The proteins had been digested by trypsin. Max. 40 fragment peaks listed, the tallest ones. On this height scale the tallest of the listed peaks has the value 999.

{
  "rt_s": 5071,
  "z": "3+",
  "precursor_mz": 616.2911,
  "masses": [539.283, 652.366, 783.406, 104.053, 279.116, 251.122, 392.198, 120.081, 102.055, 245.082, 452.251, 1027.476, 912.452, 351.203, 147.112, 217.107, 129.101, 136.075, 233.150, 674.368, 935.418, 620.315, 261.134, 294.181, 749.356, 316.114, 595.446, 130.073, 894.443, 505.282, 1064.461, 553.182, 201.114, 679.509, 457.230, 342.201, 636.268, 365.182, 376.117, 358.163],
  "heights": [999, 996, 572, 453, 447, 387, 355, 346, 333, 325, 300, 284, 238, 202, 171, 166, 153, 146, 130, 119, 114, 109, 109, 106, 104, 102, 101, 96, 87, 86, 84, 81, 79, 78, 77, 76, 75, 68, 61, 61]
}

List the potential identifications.
MFILDEADEMLSTGFK
Confidence: confident
Could also be: none

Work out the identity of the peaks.
102.055 = immonium E | 104.053 = immonium M | 120.081 = immonium F | 129.101 = y1-H2O | 147.112 = y1 | 251.122 = a2 | 279.116 = b2 | 294.181 = y2 | 316.114 = internal DEA | 342.201 = internal ILD | 351.203 = y3 | 358.163 = internal LDE | 376.117 = internal DEM | 392.198 = b3 | 452.251 = y4 | 505.282 = b4 | 539.283 = y5 | 620.315 = b5 | 652.366 = y6 | 749.356 = b6 | 783.406 = y7 | 894.443 = y8-H2O | 912.452 = y8 | 935.418 = b8 | 1027.476 = y9 | 1064.461 = b9

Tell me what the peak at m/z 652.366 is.
The peak at m/z 652.366 is y6: the last 6 residues (LSTGFK), charge 1+.

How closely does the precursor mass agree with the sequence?
By calculation the m/z is 616.2916, which means an error of -0.8 ppm.